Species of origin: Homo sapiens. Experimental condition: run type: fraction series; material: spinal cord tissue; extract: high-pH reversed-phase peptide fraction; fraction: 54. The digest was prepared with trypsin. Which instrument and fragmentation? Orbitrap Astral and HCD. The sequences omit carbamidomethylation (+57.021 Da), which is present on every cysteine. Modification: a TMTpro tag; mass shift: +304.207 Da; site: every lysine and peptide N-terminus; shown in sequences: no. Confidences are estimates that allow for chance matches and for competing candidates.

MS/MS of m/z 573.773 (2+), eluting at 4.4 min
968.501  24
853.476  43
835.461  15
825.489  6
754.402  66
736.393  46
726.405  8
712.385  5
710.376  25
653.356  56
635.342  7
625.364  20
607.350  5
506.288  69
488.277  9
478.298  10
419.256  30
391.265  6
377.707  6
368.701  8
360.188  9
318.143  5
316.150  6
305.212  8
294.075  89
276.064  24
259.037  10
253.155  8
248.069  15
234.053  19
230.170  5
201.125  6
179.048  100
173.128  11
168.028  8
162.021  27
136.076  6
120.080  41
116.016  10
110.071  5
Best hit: NSFTVDC 0.99
Monoisotopic mass: 1145.5348 Da
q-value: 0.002
Precursor neutral mass: 1145.531 Da
Specificity: one end was not made by the enzyme
Residues the ladder does not order: none
Fragment matches: {"179.048": "y1", "294.075": "y2", "419.256": "b1", "506.288": "b2", "653.356": "b3", "754.402": "b4", "853.476": "b5", "968.501": "b6", "276.064": "y2-H2O", "488.277": "b2-H2O", "635.342": "b3-H2O", "736.393": "b4-H2O", "835.461": "b5-H2O", "391.265": "a1", "478.298": "a2", "625.364": "a3", "726.405": "a4", "173.128": "internal TV-CO", "201.125": "internal TV", "316.150": "internal TVD", "120.080": "F immonium", "305.212": "intact tag"}